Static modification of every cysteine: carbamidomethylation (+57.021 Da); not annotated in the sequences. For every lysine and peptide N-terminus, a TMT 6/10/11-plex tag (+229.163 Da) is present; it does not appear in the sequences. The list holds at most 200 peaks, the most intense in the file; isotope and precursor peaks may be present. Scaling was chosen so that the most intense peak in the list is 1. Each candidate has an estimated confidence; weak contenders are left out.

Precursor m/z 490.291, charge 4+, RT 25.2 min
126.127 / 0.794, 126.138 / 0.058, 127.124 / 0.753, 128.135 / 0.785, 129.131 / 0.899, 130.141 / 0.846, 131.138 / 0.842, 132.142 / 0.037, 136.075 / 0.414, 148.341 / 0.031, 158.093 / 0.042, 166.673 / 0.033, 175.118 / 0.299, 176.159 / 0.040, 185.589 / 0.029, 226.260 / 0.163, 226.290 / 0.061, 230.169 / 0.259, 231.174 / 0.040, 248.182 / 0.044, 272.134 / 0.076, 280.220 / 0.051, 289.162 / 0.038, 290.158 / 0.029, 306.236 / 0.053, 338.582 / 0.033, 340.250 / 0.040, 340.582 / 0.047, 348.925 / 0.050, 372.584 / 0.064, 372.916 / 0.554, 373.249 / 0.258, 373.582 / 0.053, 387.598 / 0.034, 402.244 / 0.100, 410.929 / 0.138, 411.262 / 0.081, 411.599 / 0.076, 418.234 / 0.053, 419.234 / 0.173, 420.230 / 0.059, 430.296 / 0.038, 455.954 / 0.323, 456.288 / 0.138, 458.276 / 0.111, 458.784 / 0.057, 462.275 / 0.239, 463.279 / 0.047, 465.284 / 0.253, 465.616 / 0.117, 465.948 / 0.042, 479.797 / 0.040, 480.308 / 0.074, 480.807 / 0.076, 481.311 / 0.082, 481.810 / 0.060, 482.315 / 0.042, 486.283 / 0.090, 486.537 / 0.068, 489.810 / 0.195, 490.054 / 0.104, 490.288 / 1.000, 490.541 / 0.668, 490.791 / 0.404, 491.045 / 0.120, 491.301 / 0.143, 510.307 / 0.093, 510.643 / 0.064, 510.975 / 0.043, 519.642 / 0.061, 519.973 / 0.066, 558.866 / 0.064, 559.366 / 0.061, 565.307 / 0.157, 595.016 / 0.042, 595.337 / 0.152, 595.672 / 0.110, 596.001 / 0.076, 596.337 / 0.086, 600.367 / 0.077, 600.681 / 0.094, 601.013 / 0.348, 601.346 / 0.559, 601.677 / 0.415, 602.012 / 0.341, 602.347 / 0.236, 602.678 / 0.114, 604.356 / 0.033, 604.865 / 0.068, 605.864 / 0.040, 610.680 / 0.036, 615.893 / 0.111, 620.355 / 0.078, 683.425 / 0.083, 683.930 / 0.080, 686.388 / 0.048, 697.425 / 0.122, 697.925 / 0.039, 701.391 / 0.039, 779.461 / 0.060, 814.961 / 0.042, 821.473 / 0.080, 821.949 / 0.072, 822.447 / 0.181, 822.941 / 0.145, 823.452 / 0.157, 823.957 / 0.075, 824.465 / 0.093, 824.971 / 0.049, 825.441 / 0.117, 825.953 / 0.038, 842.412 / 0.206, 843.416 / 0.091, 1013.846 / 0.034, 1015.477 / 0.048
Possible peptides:
1. KKGDNYYLNR, probability 98%
Mods: only the fixed ones
Molecular formula: C80[13C]12H147N20[15N]3O23
Explained intensity: 59%
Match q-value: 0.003
Protein match: Phenylalanine--tRNA ligase, mitochondrial (FARS2, O95363)
Protein positions: 139-148
Species: Homo sapiens
Observed mass: 1957.135 Da
Residues whose order the peaks leave open: K1-D4
Fragment ions:
p(4+): 490.288
reporter: 129.131
reporter: 130.141
reporter: 131.138
reporter: 126.127
reporter: 128.135
reporter: 127.124
p(4+) isotope: 490.541
b4(3+): 372.916
immonium Y: 136.075
p(4+) 2nd isotope: 490.791
y1: 175.118
intact tag: 230.169
b4(3+) isotope: 373.249
b6(3+): 465.284
y6: 842.412
y4: 565.307
b5(3+): 410.929
b6(2+): 697.425
p(4+) 3rd isotope: 491.045
b6(3+) isotope: 465.616
b5(2+): 615.893
y3: 402.244
y6 isotope: 843.416
b5(3+) isotope: 411.262
y2-17: 272.134
b5(3+) 2nd isotope: 411.599
b7(3+) isotope: 519.973
b4(2+): 558.866
b7(3+): 519.642
b4(2+) isotope: 559.366
b4(3+) 2nd isotope: 373.582
y1-17: 158.093
b6(3+) 2nd isotope: 465.948
intact tag isotope: 231.174
b6(2+) isotope: 697.925
y2: 289.162
reporter isotope: 132.142

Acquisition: Species sampled: Homo sapiens. The sample: strain: SaOS-2; material: osteosarcoma cells; tmt mix: MST4 overexpression and empty vector control, three replicates each. enzyme=trypsin. Run on Orbitrap Fusion, fragmented with HCD.